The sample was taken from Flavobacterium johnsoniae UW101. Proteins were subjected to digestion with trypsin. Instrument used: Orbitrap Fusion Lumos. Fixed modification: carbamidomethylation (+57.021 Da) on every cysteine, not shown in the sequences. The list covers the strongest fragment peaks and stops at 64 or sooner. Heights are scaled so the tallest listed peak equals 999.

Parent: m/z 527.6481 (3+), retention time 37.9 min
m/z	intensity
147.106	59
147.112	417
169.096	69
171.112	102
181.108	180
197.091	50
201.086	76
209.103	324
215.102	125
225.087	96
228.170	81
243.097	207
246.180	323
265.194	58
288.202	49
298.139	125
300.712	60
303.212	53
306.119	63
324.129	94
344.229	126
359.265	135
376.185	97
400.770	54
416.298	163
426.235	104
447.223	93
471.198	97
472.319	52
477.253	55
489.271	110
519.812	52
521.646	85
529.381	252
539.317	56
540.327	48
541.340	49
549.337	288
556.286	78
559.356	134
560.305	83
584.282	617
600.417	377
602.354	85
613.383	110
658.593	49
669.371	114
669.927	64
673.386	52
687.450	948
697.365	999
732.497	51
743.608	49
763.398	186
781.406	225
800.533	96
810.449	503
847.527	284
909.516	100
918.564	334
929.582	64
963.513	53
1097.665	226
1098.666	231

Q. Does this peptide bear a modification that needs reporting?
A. Yes, the peptide bears acetylation on the N-terminus.

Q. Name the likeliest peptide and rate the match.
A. (+42.01)-AEIKPAEISAILRK (very high)

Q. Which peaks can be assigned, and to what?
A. y6 (687.450); y1 (147.112); y5 (600.417); y10++ (549.337); y4 (529.381); y10 M+1 (1098.666); y10 (1097.665); b7 (781.406); b2 (243.097); b7-H2O (763.398); y3 (416.298); y6++ (344.229); a2 (215.102); internal-PAE (298.139); y11++ (613.383); internal-KPAE (426.235); b2-H2O (225.087); y7 (800.533); precursor-H2O+++ (521.646); internal-AE (201.086); internal-PA (169.096); y8 (929.582); y12++ (669.927); y5++ (300.712); y4++ (265.194); y7++ (400.770); y2 (303.212); b9-H2O (963.513); y10-H2O++ (540.327)
Probable co-eluting peptide: HADFLILVK (2+), giving b2 (209.103); y2 (246.180); b3 (324.129); y3 (359.265); b4 (471.198); b5 (584.282); b6 (697.365); y6 (732.497); b7 (810.449); y7 (847.527); b8 (909.516); y8 (918.564)